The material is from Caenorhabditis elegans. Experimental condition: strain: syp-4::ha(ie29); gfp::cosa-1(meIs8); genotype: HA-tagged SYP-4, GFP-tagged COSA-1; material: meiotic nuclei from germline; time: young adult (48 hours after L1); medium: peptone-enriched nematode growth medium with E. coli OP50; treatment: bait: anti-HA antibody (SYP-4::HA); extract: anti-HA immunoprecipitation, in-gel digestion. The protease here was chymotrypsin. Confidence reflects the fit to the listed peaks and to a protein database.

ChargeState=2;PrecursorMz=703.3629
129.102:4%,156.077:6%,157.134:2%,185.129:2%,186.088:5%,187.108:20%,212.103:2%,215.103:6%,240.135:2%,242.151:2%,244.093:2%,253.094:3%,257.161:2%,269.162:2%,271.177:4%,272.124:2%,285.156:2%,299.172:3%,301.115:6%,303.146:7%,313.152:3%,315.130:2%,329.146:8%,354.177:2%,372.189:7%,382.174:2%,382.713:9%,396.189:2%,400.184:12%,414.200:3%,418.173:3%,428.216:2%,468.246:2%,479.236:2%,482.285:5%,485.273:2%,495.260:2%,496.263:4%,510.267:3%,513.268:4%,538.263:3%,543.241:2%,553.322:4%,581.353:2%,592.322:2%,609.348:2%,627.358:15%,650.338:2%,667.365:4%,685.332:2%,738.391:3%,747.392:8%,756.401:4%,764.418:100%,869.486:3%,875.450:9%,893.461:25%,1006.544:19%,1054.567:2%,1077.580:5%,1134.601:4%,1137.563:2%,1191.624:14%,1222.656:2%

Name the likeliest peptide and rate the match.
* DVGGALEPNAGRLH: almost certain

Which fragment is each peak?
y1 at 156.077 | y2 at 269.162 | y4 at 482.285 | y5 at 553.322 | y6 at 667.365 | y7 at 764.418 | y7 2+ at 382.713 | y8 at 893.461 | y9 at 1006.544 | y10 at 1077.580 | y11 at 1134.601 | y12 at 1191.624 | b2 at 215.103 | b3 at 272.124 | b4 at 329.146 | b5 at 400.184 | b6 at 513.268 | b12 at 1137.563 | y6-NH3 at 650.338 | y7-NH3 at 747.392 | y8-H2O at 875.450 | b5-H2O at 382.174 | b6-H2O at 495.260 | a2 at 187.108 | a5 at 372.189 | a6 at 485.273 | int(AL-CO) at 157.134 | int(AL) at 185.129 | int(NA) at 186.088 | int(PN) at 212.103 | int(GAL) at 242.151 | int(VGGA) at 285.156 | int(GGAL) at 299.172 | int(PNAGR) at 496.263 | int(PNAGRL) at 609.348

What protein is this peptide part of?
Protein LTV1 homolog (T23D8.3, O02327), residues 218 to 231.

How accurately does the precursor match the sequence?
The theoretical value, m/z 703.3628, yields a relative error of +0.2 ppm.

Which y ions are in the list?
y1, y2, y4, y5, y6, y7, y8, y9, y10, y11 and y12.